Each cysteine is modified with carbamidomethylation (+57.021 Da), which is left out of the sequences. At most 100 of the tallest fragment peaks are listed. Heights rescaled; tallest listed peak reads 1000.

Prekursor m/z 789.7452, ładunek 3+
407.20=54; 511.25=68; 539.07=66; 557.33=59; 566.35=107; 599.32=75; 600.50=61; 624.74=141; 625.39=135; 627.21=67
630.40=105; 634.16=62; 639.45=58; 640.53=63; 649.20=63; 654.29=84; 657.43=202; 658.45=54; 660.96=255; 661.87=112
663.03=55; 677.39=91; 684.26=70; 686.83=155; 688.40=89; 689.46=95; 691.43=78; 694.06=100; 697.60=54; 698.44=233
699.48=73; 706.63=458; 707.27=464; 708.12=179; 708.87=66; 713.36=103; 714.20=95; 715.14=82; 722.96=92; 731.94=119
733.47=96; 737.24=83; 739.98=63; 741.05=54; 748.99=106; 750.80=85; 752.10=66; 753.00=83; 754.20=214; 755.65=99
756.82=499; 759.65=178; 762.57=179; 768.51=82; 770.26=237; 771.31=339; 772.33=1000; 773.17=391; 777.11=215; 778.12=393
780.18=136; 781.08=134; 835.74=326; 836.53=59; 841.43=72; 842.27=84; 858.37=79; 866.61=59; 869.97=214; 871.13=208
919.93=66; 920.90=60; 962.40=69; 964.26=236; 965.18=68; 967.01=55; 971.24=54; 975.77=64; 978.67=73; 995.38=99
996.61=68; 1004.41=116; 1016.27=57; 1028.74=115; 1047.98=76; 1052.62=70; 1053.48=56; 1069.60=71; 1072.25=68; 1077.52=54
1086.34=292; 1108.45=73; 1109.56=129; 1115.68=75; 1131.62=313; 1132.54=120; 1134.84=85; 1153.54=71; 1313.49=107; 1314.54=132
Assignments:
y7	770.26
y10 +PYT	1131.62
y10++	566.35
y11++ +K	630.40
y12++ +I	686.83
y15++ +PAE	835.74
y17++ +WA	964.26
y18++ +E	1028.74
y19++ +D	1086.34
y20++ +P	1134.84
y20+++	756.82
b5	627.21
b6 +A	698.44
b9 +PAE	995.38
b10 +I	1108.45
b13++ +KPY	748.99
b6 iso1	699.48
y10 iso1	1132.54
Rank 1: VPDEWAPAEIKPYTPGENLLK (firm)
Formula: C110H167N25O33 | Cleavages seen: 11 of 20 | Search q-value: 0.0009 | Observed mass: 2366.214 Da

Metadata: Only two runs are present: one labelled as a control and one labelled 'PDSSalt', probably a salt treatment or a different sample type. Peptides were produced with trypsin as the protease. Fragmentation was carried out by CID. Fragment m/z values are accurate only to about 0.5.